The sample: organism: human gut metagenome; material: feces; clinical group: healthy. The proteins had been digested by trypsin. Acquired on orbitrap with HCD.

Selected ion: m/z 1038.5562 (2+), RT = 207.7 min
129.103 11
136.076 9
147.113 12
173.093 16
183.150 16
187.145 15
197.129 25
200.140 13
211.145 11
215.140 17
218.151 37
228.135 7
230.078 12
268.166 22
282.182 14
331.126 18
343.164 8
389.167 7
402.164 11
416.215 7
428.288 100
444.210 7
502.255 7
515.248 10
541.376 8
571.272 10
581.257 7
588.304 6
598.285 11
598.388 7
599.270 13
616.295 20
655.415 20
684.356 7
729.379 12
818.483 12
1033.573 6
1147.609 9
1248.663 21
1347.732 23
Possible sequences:
1) LTATDNIVTNNTYGGLPIAK - confident
PTMs: none
Elemental formula: C91H150N24O31
Monoisotopic mass: 2075.0899 Da
Error: +3.8 ppm
Bond coverage: 13 of 19
Neutral mass: 2075.098 Da
Matched peaks: 129.103 = y1-H2O, 136.076 = Y immonium, 147.113 = y1, 173.093 = internal TA, 183.150 = internal LP-CO, 187.145 = a2, 197.129 = b2-H2O, 200.140 = y2-H2O, 211.145 = internal LP, 215.140 = b2, 218.151 = y2, 228.135 = internal NI, 230.078 = internal DN, 268.166 = b3-H2O, 282.182 = internal PIA, 331.126 = internal TDN, 343.164 = internal DNI, 389.167 = internal TATD, 402.164 = internal ATDN, 428.288 = y4, 444.210 = internal TDNI, 502.255 = b5, 541.376 = y5, 588.304 = a6, 598.285 = b6-H2O, 599.270 = b6-NH3, 616.295 = b6, 655.415 = y7, 729.379 = b7, 818.483 = y8, 1033.573 = y10, 1147.609 = y11, 1248.663 = y12, 1347.732 = y13